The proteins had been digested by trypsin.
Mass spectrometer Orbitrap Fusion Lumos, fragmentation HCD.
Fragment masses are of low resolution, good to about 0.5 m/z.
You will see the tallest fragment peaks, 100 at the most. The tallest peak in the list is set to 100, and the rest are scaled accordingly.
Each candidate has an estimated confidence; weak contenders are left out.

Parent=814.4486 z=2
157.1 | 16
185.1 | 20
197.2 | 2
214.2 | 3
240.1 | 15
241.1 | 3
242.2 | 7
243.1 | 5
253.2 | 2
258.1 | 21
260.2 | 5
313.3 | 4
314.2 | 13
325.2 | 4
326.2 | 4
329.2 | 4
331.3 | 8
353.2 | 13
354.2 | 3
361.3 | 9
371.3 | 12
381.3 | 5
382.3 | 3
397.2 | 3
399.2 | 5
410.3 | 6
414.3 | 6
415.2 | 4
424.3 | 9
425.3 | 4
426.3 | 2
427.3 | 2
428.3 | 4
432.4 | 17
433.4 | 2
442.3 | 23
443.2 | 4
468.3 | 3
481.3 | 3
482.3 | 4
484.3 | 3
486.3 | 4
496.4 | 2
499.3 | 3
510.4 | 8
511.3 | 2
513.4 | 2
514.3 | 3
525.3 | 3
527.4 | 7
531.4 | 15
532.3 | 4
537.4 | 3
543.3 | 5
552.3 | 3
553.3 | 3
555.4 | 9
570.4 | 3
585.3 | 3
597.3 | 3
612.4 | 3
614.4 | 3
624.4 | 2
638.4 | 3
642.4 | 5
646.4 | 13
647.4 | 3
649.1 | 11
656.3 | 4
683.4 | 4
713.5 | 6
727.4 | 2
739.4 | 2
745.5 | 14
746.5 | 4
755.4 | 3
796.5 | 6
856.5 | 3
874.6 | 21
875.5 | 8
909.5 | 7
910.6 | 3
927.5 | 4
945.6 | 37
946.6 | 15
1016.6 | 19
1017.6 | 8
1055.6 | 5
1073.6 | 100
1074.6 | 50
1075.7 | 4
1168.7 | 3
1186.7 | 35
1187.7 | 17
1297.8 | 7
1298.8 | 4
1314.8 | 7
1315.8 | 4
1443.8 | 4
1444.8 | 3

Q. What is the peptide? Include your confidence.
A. ALEQLGAAEVDVATLK (near certain, 99%)

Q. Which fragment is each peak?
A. 260.2 is y2 +LK, 361.3 is y3 +T, 432.4 is y4 +A, 531.4 is y5 +V, 646.4 is y6 +D, 745.5 is y7 +V, 874.6 is y8 +E, 945.6 is y9 +A, 1016.6 is y10 +A, 1073.6 is y11 +G, 1186.7 is y12 +L, 1314.8 is y13 +Q, 1443.8 is y14 +E, 185.1 is b2 +AL, 314.2 is b3 +E, 442.3 is b4 +Q, 555.4 is b5 +L, 612.4 is b6 +G, 683.4 is b7 +A, 513.4 is y5-H2O, 514.3 is y5-NH3, 727.4 is y7-H2O, 856.5 is y8-H2O, 927.5 is y9-H2O, 1055.6 is y11-H2O, 1297.8 is y13-NH3, 649.1 is y13-H2O^2, 424.3 is b4-H2O, 157.1 is a2, 527.4 is a5, 433.4 is y4+i, 443.2 is b4+i, 532.3 is y5+i, 647.4 is y6+i, 746.5 is y7+i, 875.5 is y8+i, 946.6 is y9+i, 1017.6 is y10+i, 1074.6 is y11+i, 1187.7 is y12+i, 1298.8 is y13-NH3+i, 1315.8 is y13+i, 1444.8 is y14+i

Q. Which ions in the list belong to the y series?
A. y2, y3, y4, y5, y6, y7, y8, y9, y10, y11, y12, y13 and y14.